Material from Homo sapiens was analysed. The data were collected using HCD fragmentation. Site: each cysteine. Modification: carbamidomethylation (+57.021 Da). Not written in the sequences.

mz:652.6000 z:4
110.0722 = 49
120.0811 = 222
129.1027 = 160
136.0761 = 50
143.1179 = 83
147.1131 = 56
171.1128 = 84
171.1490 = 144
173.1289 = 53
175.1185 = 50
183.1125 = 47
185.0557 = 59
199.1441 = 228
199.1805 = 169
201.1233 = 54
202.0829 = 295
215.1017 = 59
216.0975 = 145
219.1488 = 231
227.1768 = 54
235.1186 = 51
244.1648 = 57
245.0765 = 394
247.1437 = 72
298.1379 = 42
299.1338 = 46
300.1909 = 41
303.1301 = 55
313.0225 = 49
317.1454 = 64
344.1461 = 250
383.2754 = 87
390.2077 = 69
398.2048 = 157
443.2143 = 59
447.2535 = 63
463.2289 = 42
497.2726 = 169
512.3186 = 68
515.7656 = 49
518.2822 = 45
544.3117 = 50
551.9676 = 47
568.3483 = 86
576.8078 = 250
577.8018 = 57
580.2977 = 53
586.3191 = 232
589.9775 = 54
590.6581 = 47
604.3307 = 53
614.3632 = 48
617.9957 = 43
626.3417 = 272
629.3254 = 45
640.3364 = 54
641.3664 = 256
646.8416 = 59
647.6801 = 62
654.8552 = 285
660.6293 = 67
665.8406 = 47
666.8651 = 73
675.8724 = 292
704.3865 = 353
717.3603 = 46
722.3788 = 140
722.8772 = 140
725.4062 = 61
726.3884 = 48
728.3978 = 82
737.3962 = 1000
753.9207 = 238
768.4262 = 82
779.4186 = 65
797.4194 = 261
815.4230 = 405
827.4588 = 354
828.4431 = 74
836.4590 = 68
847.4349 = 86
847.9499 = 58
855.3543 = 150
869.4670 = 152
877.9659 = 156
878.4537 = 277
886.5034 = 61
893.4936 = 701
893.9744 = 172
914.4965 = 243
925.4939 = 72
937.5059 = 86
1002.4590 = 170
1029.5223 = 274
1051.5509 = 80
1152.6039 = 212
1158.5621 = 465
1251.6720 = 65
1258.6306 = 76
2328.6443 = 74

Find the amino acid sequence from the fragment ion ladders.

From precursor m/z 652.6000 and charge 4+, the neutral mass comes to 2606.371 Da.

y series, read from the C-terminus, starting from water plus a proton (19.018):
y1 147.1131: +128.0953 = K
y(n) 640.3364: +493.2233 = an unresolved gap
y(n) 737.3962: +97.0598 = P
y(n) 836.4590: +99.0628 = V
y(n) 937.5059: +101.0469 = T
y(n) 1051.5509: +114.0450 = N
y(n) 1152.6039: +101.0530 = T
y(n) 1251.6720: +99.0681 = V
Subtract the last y ion from the whole peptide (MH+): 1355.71 = an unresolved gap

Take a proton (1.007) as the start and read the b series from the N-terminus:
b(n) 383.2754: +382.2681 = an unresolved gap
b(n) 512.3186: +129.0432 = E
b(n) 641.3664: +129.0478 = E
b(n) 728.3978: +87.0314 = S
b(n) 815.4230: +87.0252 = S
b(n) 914.4965: +99.0735 = V
b(n) 1029.5223: +115.0258 = D
b(n) 1158.5621: +129.0398 = E

Between the cleavages of b 1158.5621 and y 1251.6720, by the precursor mass: 198.15 = possibly V + V

Reading, N- to C-terminus: <gap 382.2681>EESSVDE<gap 198.15>VTNTVP<gap 493.2233>K (unresolved stretches are given as masses).

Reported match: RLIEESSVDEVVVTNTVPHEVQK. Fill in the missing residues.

382.2681 = RLI (calculated 382.269)
198.15 = VV (calculated 198.137)
493.2233 = HEVQ (calculated 493.228)
Its calculated mass is 2606.355 Da, and the precursor gives 2606.371.

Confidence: firm
Peak labels: imm. H = 110.0722 | y1-H2O = 129.1027 | y1 = 147.1131 | internal TNT-H2O = 299.1338 | internal VVT = 300.1909 | internal TNT = 317.1454 | internal VDE = 344.1461 | b3 = 383.2754 | internal VDEV = 443.2143 | internal VPHE = 463.2289 | b4 = 512.3186 | y10(2+) = 576.8078 | y11(2+) = 626.3417 | b11(2+) = 629.3254 | y5 = 640.3364 | b5 = 641.3664 | y12-H2O(2+) = 666.8651 | y12(2+) = 675.8724 | y13(2+) = 725.4062 | b6 = 728.3978 | y6 = 737.3962 | b7-H2O = 797.4194 | b7 = 815.4230 | y7 = 836.4590 | y15(2+) = 847.4349 | a8 = 886.5034 | b8 = 914.4965 | y8 = 937.5059 | b9 = 1029.5223 | y9 = 1051.5509 | y10 = 1152.6039 | b10 = 1158.5621 | y11 = 1251.6720